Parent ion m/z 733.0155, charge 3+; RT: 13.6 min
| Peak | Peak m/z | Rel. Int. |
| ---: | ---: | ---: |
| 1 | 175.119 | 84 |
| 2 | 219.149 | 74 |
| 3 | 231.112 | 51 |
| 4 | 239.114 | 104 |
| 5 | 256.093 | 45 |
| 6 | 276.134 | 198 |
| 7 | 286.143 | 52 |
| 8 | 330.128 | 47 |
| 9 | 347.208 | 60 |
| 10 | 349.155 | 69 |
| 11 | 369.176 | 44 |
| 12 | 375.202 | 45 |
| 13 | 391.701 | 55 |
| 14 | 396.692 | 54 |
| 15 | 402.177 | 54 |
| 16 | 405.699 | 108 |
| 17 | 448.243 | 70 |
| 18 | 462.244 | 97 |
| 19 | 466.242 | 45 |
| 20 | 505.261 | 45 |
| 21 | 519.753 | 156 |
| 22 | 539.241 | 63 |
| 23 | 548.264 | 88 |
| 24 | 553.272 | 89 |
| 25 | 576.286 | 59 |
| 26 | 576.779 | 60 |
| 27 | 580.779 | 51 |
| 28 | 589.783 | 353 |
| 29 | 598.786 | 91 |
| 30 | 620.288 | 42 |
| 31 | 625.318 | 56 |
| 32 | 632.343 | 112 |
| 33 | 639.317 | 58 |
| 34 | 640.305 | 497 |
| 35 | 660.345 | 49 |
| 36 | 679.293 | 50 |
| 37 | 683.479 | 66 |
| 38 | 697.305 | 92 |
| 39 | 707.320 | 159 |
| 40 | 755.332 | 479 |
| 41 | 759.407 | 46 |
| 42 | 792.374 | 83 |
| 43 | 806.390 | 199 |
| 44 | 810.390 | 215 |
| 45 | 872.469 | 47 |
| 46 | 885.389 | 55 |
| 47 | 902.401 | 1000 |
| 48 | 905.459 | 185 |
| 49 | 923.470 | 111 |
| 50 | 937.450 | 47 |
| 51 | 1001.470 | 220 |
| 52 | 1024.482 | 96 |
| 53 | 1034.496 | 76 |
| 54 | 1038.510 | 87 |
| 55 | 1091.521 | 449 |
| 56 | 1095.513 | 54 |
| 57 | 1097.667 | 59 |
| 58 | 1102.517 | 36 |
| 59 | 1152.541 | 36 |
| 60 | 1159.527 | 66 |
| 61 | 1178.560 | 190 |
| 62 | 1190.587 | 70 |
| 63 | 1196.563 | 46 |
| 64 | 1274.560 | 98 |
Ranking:
  THYHGTLIDGTVFDSSYQR, probability 99%
Modified residues: none
Chemical formula: C97H141N27O32
Monoisotopic mass: 2196.0236 Da
Mass error: +0.5 ppm
Matched intensity: 66%
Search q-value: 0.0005
Observed mass: 2196.025 Da
Peak annotations: y1 175.119; b2 239.114; b6 2+ 349.155; b7-H2O 2+ 396.692; b3 402.177; b7 2+ 405.699; b8 2+ 462.244; y3 466.242; b9 2+ 519.753; b4 539.241; b10 2+ 548.264; y4 553.272; b11-H2O 2+ 589.783; b11 2+ 598.786; b12-H2O 2+ 639.317; y5 640.305; b6-H2O 679.293; b6 697.305; y6 755.332; b7-H2O 792.374; b7 810.390; y7 902.401; b8-H2O 905.459; b8 923.470; y8 1001.470; b9 1038.510; b10 1095.513; y9 1102.517; y10 1159.527; b11-H2O 1178.560; b11 1196.563; y11 1274.560

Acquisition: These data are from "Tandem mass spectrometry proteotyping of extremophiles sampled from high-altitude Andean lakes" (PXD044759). Cells grown in liquid culture; proteins loaded on SP3 beads, reduced, alkylated and trypsin-digested; peptides analysed by shotgun LC-MS/MS on a Q Exactive HF. Sample conditions: organism: unclassified Chromatiaceae bacterium; strain: isolate SS13; material: cells. Enzymatic digestion was performed using trypsin. Tandem mass spectra were obtained on Q Exactive HF.